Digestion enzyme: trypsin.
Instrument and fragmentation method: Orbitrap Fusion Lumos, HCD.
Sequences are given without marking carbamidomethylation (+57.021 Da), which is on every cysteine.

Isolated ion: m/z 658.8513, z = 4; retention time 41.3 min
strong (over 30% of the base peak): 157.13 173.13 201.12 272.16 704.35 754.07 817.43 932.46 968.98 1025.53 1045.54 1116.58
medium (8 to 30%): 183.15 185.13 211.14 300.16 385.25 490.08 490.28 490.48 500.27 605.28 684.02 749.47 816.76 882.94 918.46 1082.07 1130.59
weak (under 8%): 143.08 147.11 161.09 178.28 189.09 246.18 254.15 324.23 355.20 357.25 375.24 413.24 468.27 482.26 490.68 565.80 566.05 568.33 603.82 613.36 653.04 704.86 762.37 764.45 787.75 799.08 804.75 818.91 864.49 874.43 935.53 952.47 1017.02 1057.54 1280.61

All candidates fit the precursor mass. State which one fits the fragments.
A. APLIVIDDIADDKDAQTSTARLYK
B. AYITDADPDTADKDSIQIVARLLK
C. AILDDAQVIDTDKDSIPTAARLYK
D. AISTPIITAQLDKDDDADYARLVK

Choice D, AISTPIITAQLDKDDDADYARLVK. Matched ions (b and y): 1 for A, 1 for B, 4 for C and 23 for D.

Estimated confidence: almost certain
Peak labels: 147.11 y1 | 246.18 y2 | 749.47 y6 | 375.24 y6++ | 864.49 y7 | 935.53 y8 | 468.27 y8++ | 1280.61 y11 | 704.86 y12++ | 762.37 y13++ | 818.91 y14++ | 882.94 y15++ | 918.46 y16++ | 968.98 y17++ | 1025.53 y18++ | 684.02 y18+++ | 1082.07 y19++ | 1130.59 y20++ | 754.07 y20+++ | 787.75 y21+++ | 816.76 y22+++ | 185.13 b2 | 272.16 b3 | 874.43 y15-NH3++ | 1017.02 y18-NH3++ | 254.15 b3-H2O | 355.20 b4-H2O | 157.13 a2 | 161.09 int ST-CO | 183.15 int PI-CO | 189.09 int ST | 211.14 int PI | 324.23 int PII
Probable co-eluting peptide: SLALDIVDEDVK, charge 2, m/z 658.85; its peaks: 201.12 b2 | 385.25 b4 | 500.27 b5 | 605.28 y5 | 613.36 b6 | 704.35 y6 | 817.43 y7 | 932.46 y8 | 1045.54 y9 | 1116.58 y10